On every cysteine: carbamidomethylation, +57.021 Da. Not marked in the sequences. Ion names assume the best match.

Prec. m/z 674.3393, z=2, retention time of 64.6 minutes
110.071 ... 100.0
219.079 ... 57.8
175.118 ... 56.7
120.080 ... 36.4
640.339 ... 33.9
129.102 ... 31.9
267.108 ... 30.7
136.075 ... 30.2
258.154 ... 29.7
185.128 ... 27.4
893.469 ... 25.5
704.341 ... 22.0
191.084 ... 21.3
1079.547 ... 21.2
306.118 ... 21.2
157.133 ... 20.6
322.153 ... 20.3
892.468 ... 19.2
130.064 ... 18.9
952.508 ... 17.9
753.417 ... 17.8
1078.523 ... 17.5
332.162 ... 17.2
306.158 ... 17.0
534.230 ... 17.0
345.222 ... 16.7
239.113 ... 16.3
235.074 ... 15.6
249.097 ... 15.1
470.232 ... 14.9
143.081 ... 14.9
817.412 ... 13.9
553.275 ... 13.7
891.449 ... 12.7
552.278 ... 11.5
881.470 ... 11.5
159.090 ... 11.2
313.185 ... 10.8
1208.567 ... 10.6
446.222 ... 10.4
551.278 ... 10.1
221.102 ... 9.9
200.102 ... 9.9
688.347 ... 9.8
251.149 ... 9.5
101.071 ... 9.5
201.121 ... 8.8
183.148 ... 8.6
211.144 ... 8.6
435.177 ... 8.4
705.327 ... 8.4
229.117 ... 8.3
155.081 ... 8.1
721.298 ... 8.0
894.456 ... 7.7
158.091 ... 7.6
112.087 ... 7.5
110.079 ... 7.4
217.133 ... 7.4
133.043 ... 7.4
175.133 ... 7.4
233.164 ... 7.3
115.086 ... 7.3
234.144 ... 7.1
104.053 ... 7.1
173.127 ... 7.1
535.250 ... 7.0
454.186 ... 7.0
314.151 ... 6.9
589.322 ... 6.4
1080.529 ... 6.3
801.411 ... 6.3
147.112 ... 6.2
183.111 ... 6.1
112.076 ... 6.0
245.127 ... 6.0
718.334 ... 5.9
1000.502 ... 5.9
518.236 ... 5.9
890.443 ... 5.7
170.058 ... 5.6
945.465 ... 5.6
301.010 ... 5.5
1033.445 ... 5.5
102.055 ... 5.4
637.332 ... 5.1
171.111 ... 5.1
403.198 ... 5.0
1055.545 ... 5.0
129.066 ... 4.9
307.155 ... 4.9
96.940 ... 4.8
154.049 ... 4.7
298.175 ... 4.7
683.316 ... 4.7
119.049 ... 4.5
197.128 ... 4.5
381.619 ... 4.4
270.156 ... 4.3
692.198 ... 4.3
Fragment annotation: {"101.071": "immonium Q", "104.053": "immonium M", "112.087": "immonium R-NH3", "158.091": "y1-NH3", "175.118": "y1", "191.084": "a2", "219.079": "b2", "258.154": "y2-CH4SO", "314.151": "b3-H2O", "322.153": "y2", "332.162": "b3", "403.198": "b4", "470.232": "y4-CH4SO", "534.230": "y4", "640.339": "y6-CH4SO", "704.341": "y6", "753.417": "y7-CH4SO", "817.412": "y7", "945.465": "y8"}
Possible peptides:
1. SMIAQLGLPDM[Oxidation]R (confident)
PTMs: oxidation on M11
Molecular formula: C56H98N16O18S2
Matched intensity: 28%
Cleavages seen: 8 of 11
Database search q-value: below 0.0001
Protein match: 1-deoxy-D-xylulose 5-phosphate reductoisomerase (dxr, A0A0K2GA35)
Order not fixed by the main ion series: S1-M2, G7-L8, P9-D10

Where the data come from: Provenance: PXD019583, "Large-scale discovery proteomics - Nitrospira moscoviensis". The sample was obtained from Nitrospira moscoviensis. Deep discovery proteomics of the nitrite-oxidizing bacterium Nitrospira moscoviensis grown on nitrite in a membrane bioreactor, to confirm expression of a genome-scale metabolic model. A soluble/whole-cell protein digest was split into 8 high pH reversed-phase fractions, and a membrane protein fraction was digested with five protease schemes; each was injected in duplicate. The sample: run type: fraction series; strain: M-1; genome: NZ_CP011801.1; material: cells; medium: NOB mineral salts medium with nitrite; setting: membrane bioreactor, steady state; extract: soluble protein fraction, high pH reversed-phase fractionated; fraction: high pH fraction 6. The enzyme used for digestion was trypsin. The instrument used was Q Exactive.